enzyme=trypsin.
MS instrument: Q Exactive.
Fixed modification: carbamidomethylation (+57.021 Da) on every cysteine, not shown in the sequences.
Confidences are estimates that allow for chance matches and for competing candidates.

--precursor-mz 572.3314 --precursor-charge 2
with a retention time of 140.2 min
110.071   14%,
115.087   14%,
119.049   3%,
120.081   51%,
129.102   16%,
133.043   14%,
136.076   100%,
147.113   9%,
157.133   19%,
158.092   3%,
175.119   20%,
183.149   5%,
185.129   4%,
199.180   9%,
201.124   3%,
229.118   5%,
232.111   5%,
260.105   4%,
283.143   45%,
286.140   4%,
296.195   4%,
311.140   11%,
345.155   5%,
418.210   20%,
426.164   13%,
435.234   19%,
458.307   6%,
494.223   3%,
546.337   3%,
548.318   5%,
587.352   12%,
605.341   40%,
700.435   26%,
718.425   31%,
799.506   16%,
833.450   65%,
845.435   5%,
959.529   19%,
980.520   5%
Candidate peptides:
1. AICVLEAIVR (prob. 0.99)
Calculated monoisotopic mass: 1142.6482 Da
Share of listed intensity explained: 22%
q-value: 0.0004
Precursor neutral mass: 1142.648 Da
Order taken from the database: A1-I2, A7-V9
Fragment annotation:
| m/z | ion |
|---|---|
| 133.043 | immonium C(cam) |
| 157.133 | a2 |
| 158.092 | y1-NH3 |
| 175.119 | y1 |
| 185.129 | b2 |
| 345.155 | b3 |
| 458.307 | y4 |
| 587.352 | y5 |
| 700.435 | y6 |
| 799.506 | y7 |
| 959.529 | y8 |
Probably co-isolated: YFDLGLPYR, 2+, precursor 572.30. Ions: b2 311.140, b3 426.164, y3 435.234, y4 548.318, y5 605.341, y6 718.425, y7 833.450, y8 980.520